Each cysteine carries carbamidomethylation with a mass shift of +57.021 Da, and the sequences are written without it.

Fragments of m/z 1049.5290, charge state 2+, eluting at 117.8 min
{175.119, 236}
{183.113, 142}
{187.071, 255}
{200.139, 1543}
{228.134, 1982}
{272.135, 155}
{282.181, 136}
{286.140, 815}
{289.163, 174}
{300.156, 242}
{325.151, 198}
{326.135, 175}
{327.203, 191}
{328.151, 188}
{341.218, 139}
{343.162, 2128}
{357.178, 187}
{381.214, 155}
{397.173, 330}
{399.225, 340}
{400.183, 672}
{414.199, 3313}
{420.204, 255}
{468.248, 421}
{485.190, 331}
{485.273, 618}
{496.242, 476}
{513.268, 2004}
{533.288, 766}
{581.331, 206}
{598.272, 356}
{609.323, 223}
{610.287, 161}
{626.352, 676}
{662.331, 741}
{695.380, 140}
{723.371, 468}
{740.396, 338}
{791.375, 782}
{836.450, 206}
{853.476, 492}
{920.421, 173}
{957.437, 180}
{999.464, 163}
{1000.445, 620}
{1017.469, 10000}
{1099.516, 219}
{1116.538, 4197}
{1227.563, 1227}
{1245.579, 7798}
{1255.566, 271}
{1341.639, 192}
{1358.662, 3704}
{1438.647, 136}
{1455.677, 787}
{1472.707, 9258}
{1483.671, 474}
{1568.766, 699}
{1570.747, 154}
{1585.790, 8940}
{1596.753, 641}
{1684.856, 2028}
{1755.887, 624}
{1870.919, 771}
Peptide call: NIDAVINIEVPEEELMNR, very high, 99%
PTMs: none; Theoretical neutral mass: 2097.0412 Da; Mass error: +1.1 ppm; Matched intensity: 95%; Bonds covered: 16 of 17; Precursor neutral mass: 2097.043 Da; Order not shown by the fragments: N1-I2
Labelled peaks: 175.12 -> y1; 187.07 -> internal DA; 200.14 -> a2; 228.13 -> b2; 272.14 -> y2-NH3; 286.14 -> internal DAV; 289.16 -> y2; 300.16 -> internal IDA; 325.15 -> b3-H2O; 326.14 -> b3-NH3; 327.20 -> internal VIN; 341.22 -> internal INI; 343.16 -> b3; 357.18 -> internal NIE; 397.17 -> b4-NH3; 399.23 -> internal IDAV; 414.20 -> b4; 420.20 -> y3; 485.19 -> internal PEEE; 485.27 -> a5; 496.24 -> b5-NH3; 513.27 -> b5; 533.29 -> y4; 598.27 -> internal PEEEL; 609.32 -> b6-NH3; 626.35 -> b6; 662.33 -> y5; 723.37 -> b7-NH3; 740.40 -> b7; 791.38 -> y6; 836.45 -> b8-NH3; 853.48 -> b8; 920.42 -> y7; 999.46 -> y8-H2O; 1000.45 -> y8-NH3; 1017.47 -> y8; 1099.52 -> y9-NH3; 1116.54 -> y9; 1227.56 -> y10-H2O; 1245.58 -> y10; 1341.64 -> y11-NH3; 1358.66 -> y11; 1455.68 -> y12-NH3; 1472.71 -> y12; 1568.77 -> y13-NH3; 1585.79 -> y13; 1684.86 -> y14; 1755.89 -> y15; 1870.92 -> y16

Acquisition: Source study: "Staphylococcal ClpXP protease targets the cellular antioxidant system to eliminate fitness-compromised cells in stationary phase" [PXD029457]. The origin of the sample is Staphylococcus aureus. Proteins were digested with trypsin. These spectra were measured on Orbitrap Fusion Lumos.